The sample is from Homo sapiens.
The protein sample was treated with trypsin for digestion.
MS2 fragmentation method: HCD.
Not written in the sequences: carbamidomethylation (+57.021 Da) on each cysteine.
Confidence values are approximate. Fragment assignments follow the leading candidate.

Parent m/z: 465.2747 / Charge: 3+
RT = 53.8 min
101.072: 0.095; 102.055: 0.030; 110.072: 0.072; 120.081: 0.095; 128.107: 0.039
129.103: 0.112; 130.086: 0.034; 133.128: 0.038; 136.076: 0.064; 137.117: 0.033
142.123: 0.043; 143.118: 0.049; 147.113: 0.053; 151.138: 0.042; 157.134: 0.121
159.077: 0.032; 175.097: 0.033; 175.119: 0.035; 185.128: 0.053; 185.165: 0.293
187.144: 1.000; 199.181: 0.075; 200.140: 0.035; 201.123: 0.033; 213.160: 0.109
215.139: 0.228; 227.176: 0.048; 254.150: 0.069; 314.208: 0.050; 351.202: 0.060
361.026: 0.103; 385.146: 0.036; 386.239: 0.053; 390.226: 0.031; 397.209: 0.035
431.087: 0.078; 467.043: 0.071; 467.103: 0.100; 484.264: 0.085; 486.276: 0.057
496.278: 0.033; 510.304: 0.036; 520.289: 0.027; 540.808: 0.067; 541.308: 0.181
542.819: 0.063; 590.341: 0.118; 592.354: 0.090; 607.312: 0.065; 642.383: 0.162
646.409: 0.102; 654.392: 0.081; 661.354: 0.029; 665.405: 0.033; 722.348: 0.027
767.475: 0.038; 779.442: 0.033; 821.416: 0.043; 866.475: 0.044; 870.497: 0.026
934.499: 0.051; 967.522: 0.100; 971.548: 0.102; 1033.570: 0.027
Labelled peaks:
110.072 → imm H
129.103 → y1-H2O
130.086 → y1-NH3
147.113 → y1
187.144 → a2
215.139 → b2
314.208 → b3
390.226 → y7++
397.209 → PGQ[+0.9840]I internal
484.264 → y9++
496.278 → PGQ[+0.9840]IV internal
540.808 → y10++
590.341 → y11++
642.383 → y6
779.442 → y7
866.475 → y8
967.522 → y9
Sequences that fit:
- TIVITSHPGQ[+0.9840]IVK | almost certain
Modified residues: deamidation on Q10
Molecular formula: C63H108N16O19
Monoisotopic mass: 1392.7977 Da
Mass error: +3.3 ppm
Explained intensity: 43%
Cleavages seen: 7 of 12
Taxon: Homo sapiens